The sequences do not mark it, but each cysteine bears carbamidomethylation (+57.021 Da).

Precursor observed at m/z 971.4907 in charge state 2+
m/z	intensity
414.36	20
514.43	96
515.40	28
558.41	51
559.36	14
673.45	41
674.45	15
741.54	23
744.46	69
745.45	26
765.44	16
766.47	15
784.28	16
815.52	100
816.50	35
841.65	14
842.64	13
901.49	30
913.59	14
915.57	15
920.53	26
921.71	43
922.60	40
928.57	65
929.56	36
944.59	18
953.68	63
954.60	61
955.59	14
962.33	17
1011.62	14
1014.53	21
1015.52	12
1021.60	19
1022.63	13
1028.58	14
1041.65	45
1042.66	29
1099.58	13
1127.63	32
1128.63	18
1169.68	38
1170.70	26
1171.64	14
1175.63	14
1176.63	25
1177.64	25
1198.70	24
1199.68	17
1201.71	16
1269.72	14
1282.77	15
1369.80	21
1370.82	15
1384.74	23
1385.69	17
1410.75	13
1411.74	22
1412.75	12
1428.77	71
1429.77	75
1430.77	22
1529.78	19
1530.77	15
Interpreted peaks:
414.36	y4
558.41	y6
559.36	y6 isotope
673.45	y7
674.45	y7 isotope
744.46	y8
765.44	y15(2+)
815.52	y9
816.50	y9 isotope
901.49	b8
928.57	y10
929.56	y10 isotope
1014.53	b9
1015.52	b9 isotope
1041.65	y11
1042.66	y11 isotope
1127.63	b10
1128.63	b10 isotope
1169.68	y12
1170.70	y12 isotope
1198.70	b11
1199.68	b11 isotope
1269.72	b12
1282.77	y13
1369.80	y14
1370.82	y14 isotope
1384.74	b13
1385.69	b13 isotope
1529.78	y15
1530.77	y15 isotope
Best candidate: VPESCSLQLLAADGSPAAR
Certainty: secure, 99%
Formula: C81H136N24O29S; Calculated monoisotopic mass: 1940.9626 Da; Backbone bonds with an ion: 11 of 18; Protein's organism: Chlamydomonas reinhardtii; Order taken from the database: V1-S4, G14-S15, P16-R19

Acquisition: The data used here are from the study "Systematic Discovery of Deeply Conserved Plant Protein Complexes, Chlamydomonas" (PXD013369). The material is from Chlamydomonas reinhardtii. Conditions of this sample: run type: fraction series; material: whole cells; fraction: 50. Protease for the digest: trypsin. Fragmentation was carried out by CID. MS2 resolution: low (0.5 m/z tolerance).